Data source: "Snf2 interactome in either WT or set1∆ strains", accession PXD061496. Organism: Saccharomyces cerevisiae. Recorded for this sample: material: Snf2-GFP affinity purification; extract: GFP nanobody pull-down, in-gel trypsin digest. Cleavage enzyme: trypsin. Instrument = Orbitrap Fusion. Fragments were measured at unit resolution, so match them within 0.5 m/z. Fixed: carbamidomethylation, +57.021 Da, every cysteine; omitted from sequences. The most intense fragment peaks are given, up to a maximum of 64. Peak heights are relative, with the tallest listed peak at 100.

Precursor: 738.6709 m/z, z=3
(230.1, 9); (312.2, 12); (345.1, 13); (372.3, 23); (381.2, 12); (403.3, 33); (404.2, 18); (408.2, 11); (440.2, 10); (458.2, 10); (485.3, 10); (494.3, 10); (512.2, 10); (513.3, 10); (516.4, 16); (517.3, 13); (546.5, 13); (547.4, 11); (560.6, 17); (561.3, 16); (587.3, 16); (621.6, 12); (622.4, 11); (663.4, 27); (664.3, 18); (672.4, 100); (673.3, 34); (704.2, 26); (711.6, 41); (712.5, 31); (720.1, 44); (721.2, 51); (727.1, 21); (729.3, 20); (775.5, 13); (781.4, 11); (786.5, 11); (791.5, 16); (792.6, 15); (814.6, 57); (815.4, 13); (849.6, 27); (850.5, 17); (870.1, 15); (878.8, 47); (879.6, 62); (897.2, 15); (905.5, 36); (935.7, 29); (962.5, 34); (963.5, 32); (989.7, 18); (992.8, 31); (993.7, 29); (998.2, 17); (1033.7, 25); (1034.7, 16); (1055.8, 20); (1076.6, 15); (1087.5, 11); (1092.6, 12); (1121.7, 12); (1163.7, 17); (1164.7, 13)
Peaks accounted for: 814.6 -> y13(2+), 878.8 -> y14(2+) +E, 935.7 -> y15(2+) +L, 992.8 -> y16(2+) +D, 230.1 -> b2 +[Formyl]-NS, 345.1 -> b3 +D, 458.2 -> b4 +L, 587.3 -> b5 +E, 372.3 -> y3-NH3, 485.3 -> y4-H2O, 440.2 -> b4-H2O
Shortlist:
  [Formyl]-NSDLEFNTFWDEKGNEIK 0.30
Measured neutral mass: 2212.991 Da